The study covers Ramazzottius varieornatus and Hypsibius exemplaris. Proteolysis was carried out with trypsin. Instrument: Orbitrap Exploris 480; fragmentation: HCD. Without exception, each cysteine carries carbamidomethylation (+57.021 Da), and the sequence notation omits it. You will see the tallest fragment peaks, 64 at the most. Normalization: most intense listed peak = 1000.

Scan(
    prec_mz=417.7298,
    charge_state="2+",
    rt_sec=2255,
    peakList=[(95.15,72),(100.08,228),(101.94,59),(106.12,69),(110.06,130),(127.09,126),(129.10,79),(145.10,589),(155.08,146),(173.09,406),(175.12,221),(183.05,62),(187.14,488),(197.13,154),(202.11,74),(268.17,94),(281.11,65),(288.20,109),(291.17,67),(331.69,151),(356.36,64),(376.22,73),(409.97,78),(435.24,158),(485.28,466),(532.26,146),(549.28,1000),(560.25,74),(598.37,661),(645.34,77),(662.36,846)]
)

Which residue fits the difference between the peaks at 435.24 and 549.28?
That is a gap of 114.04, so it matches asparagine (N) (residue mass 114.04).

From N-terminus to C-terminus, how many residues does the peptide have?
Peptide length = 7 residues.

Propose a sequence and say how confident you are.
1) ATLNM[Oxidation]LR, probability 0.99

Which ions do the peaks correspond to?
175.12 is y1, 288.20 is y2, 435.24 is y3, 549.28 is y4, 662.36 is y5, 331.69 is y5^2+, 173.09 is b2, 485.28 is y4-CH4SO, 532.26 is y4-NH3, 598.37 is y5-CH4SO, 645.34 is y5-NH3, 155.08 is b2-H2O, 268.17 is b3-H2O, 145.10 is a2

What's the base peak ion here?
At m/z 549.28: y4, corresponding to the last 4 residues (NMLR), charge 1+.

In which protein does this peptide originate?
Large ribosomal subunit protein uL30 (RvY_10818-1, A0A1D1VG27, Ramazzottius varieornatus), residues 158 to 164; it is shared, with other genes numbering 1.

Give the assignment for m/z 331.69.
m/z 331.69 is due to y5^2+, that is, the last 5 residues (LNMLR), charge 2+.